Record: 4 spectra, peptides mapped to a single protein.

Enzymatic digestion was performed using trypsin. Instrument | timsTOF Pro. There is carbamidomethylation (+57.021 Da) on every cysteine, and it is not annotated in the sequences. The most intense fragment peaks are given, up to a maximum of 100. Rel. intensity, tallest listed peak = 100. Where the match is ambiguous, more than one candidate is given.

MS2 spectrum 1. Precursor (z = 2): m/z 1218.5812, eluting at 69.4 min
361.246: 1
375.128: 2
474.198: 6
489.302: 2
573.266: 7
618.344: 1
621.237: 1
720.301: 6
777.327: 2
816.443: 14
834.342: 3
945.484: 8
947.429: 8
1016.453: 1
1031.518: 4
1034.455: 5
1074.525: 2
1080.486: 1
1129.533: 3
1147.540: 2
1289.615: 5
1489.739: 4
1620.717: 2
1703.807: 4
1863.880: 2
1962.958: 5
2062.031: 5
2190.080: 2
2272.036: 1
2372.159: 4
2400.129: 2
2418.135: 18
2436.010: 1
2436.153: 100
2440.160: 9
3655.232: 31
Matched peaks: 361.246 y3 +TIK; 489.302 y4 +Q; 618.344 y5 +E; 816.443 y7 +PT; 945.484 y8 +E; 1074.525 y9 +E; 1289.615 y11 +NT; 1489.739 y13 +SL; 1863.880 y17; 1962.958 y18 +V; 2062.031 y19 +V; 1031.518 y19(2+); 2190.080 y20 +Q; 375.128 b3 +DMQ; 474.198 b4 +V; 573.266 b5 +V; 720.301 b6 +M[+15.9949]; 777.327 b7 +G; 834.342 b8 +G; 947.429 b9 +L; 1034.455 b10 +S; 1147.540 b11 +L; 1620.717 b15; 1016.453 b10-H2O; 1129.533 b11-H2O; 2272.036 b21-H2O; 2436.153 p
Interpretation: DMQVVM[+15.9949]GGLSLNTEEPTEQTIK 99%

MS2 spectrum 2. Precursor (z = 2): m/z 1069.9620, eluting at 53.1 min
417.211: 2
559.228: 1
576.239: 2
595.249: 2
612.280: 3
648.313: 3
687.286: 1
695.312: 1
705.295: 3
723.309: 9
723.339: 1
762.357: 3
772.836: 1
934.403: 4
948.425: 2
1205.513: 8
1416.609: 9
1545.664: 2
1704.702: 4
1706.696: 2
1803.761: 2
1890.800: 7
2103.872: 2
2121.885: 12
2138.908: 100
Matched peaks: 648.313 y6; 762.357 y7 +N; 948.425 y8 +W; 1205.513 y10 +PC; 1416.609 y12 +PN; 772.836 y13(2+) +Q; 1704.702 y14 +C; 1803.761 y15 +V; 1890.800 y16 +S; 595.249 b5; 723.309 b6 +Q; 934.403 b8 +PN; 417.211 b4-H2O; 705.295 b6-H2O; 695.312 a6; 2138.908 p
Interpretation: TFSVCQPNPCWNGGQCVK 99%

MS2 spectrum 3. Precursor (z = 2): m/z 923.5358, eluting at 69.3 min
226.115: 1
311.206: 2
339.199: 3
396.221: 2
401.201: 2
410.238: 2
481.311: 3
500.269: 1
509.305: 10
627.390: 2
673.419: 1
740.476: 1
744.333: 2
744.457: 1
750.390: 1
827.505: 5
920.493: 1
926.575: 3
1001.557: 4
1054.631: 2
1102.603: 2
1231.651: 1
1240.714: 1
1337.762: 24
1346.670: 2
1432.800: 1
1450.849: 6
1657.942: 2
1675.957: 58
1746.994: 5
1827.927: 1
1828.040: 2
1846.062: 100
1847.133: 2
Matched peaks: 627.390 y5; 740.476 y6 +L; 827.505 y7 +S; 926.575 y8 +V; 1054.631 y9 +Q; 1240.714 y10 +W; 1337.762 y11 +P; 1450.849 y12 +L; 1675.957 y15 +PGA; 1746.994 y16 +A; 396.221 b5; 509.305 b6 +L; 920.493 b9 +PWQ; 1657.942 y15-H2O; 1001.557 b10-H2O; 481.311 a6; 1846.062 p; 226.115 int. APG; 339.199 int. PGAL
Interpretation: VAPGALPWQVSLQVRPK 99%

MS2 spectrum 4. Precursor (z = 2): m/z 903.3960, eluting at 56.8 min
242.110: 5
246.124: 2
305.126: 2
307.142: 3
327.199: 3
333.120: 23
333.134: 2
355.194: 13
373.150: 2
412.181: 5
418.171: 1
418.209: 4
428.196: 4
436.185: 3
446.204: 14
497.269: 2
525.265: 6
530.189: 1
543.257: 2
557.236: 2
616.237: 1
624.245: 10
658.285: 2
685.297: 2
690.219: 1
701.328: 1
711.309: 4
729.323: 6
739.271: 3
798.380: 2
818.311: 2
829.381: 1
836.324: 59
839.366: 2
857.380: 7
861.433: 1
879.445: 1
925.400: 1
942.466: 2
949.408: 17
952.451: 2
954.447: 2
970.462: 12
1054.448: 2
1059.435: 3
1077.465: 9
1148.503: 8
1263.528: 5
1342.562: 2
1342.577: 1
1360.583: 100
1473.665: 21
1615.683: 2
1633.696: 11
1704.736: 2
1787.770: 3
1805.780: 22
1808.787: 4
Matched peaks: 307.142 y2 +CK; 436.185 y3 +E; 624.245 y5 +GM; 739.271 y6 +D; 836.324 y7 +P; 949.408 y8 +L; 1077.465 y9 +Q; 1148.503 y10 +A; 1263.528 y11 +D; 1360.583 y12 +P; 1473.665 y13 +L; 1633.696 y14 +C; 1704.736 y15 +A; 333.120 b3 +TAC; 446.204 b4 +L; 543.257 b5 +P; 658.285 b6 +D; 729.323 b7 +A; 857.380 b8 +Q; 970.462 b9 +L; 418.171 y3-H2O; 818.311 y7-H2O; 1342.577 y12-H2O; 1615.683 y14-H2O; 428.196 b4-H2O; 711.309 b7-H2O; 839.366 b8-H2O; 952.451 b9-H2O; 305.126 a3; 418.209 a4; 701.328 a7; 829.381 a8; 942.466 a9; 1805.780 p; 412.181 int. PDAQ; 525.265 int. PDAQL; 530.189 int. PDGME; 690.219 int. PDGMEC
Interpretation: TACLPDAQLPDGMECK 99%

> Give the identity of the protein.
trypsin (habp2, A0A8D0D7H9, Sander lucioperca).

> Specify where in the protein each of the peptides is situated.
TFSVCQPNPCWNGGQCVK (179-196), VAPGALPWQVSLQVRPK (391-407), DMQVVMGGLSLNTEEPTEQTIK (439-460), TACLPDAQLPDGMECK (502-517).

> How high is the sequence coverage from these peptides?
73 of 630 residues; coverage 12%.